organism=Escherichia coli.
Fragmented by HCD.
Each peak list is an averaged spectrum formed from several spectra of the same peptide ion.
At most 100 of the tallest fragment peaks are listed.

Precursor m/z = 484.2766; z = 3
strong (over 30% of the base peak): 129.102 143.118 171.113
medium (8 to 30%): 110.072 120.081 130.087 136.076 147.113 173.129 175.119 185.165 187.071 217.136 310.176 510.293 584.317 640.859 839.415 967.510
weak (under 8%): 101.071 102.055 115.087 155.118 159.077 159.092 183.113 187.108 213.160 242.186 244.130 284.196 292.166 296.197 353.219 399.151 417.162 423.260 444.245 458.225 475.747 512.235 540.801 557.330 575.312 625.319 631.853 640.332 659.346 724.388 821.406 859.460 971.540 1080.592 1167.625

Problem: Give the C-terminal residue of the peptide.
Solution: K, that is, lysine.

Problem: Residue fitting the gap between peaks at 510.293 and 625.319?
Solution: That is a gap of 115.026, so it matches aspartate (D) (residue mass 115.027).

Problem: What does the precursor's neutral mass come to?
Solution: Mass (neutral) 1449.808 Da, computed as (m/z − 1.00728) × 3.

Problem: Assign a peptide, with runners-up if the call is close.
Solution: {"AVISLKDVDSIYK": "near certain"}

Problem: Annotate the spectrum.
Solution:
147.113 y(1)
310.176 y(2)
423.260 y(3)
510.293 y(4)
625.319 y(5)
724.388 y(6)
839.415 y(7)
967.510 y(8)
1080.592 y(9)
540.801 y(9)²⁺
1167.625 y(10)
584.317 y(10)²⁺
640.859 y(11)²⁺
171.113 b(2)
284.196 b(3)
129.102 y(1)-H2O
130.087 y(1)-NH3
292.166 y(2)-H2O
821.406 y(7)-H2O
475.747 y(8)-NH3²⁺
575.312 y(10)-H2O²⁺
631.853 y(11)-H2O²⁺
353.219 b(4)-H2O
143.118 a(2)
185.165 int VI-CO
213.160 int VI
242.186 int LK
244.130 int KD
417.162 int DVDS
444.245 int SLKD
458.225 int KDVD
136.076 immonium Y

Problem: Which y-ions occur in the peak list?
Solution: y1, y2, y3, y4, y5, y6, y7, y8, y9, y10 and y11.

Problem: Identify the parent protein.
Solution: CTP synthase (pyrG, P0A7E5), residues 234 to 246.

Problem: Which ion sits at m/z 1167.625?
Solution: The m/z 1167.625 peak is y(10), meaning the last 10 residues (SLKDVDSIYK), charge 1+.

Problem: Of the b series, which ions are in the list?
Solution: b2 and b3.